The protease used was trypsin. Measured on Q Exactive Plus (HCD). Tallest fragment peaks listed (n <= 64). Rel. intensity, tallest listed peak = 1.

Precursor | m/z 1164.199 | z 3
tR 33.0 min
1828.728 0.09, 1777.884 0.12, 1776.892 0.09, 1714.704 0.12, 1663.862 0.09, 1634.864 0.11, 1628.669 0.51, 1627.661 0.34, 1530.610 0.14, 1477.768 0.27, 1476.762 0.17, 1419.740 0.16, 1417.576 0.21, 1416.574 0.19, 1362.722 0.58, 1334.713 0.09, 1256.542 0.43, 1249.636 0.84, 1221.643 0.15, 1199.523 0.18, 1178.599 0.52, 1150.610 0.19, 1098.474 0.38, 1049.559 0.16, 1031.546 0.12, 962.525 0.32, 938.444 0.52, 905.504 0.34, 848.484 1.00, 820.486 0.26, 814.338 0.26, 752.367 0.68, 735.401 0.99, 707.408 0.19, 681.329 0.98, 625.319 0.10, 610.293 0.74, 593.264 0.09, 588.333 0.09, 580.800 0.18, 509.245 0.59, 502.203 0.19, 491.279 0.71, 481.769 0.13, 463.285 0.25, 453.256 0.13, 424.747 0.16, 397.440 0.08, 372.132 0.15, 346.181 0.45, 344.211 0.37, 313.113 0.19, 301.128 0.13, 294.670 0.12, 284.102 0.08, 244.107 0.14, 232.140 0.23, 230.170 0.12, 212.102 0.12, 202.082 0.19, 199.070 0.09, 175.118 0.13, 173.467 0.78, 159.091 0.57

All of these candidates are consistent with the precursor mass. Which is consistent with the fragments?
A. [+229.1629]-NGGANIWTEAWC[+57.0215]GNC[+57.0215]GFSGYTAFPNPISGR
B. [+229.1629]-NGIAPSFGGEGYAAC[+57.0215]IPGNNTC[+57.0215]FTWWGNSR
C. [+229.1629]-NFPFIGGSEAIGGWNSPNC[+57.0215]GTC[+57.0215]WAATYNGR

Answer C: [+229.1629]-NFPFIGGSEAIGGWNSPNC[+57.0215]GTC[+57.0215]WAATYNGR. Matching the b and y ions to the spectrum gives 3 for A, 2 for B and 31 for C.

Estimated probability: 99%
Marked peaks:
848.484 → b5
735.401 → b4
681.329 → y6
1249.636 → b10
610.293 → y5
491.279 → b2
752.367 → y7
509.245 → y4
1362.722 → b11
159.091 → imm W
938.444 → y8
1178.599 → b9
1628.669 → y14 isotope
346.181 → y3
1256.542 → y11
1098.474 → y9
344.211 → b1
905.504 → b6
1627.661 → y14
962.525 → b7
1477.768 → b13 isotope
820.486 → a5
814.338 → y14^2
463.285 → a2
232.140 → y2
1417.576 → y12 isotope
1416.574 → y12
707.408 → a4
1150.610 → a9
202.082 → NS internal
1199.523 → y10
1476.762 → b13
1049.559 → b8
1419.740 → b12
372.132 → PNC[+57.0215] internal
1221.643 → a10
244.107 → GW internal
1530.610 → y13
175.118 → y1
301.128 → WN internal
1777.884 → b15 isotope
1714.704 → y15
1031.546 → b8-H2O
230.170 → intact tag
212.102 → PN internal
593.264 → y5-NH3
1776.892 → b15
588.333 → b3
1828.728 → y16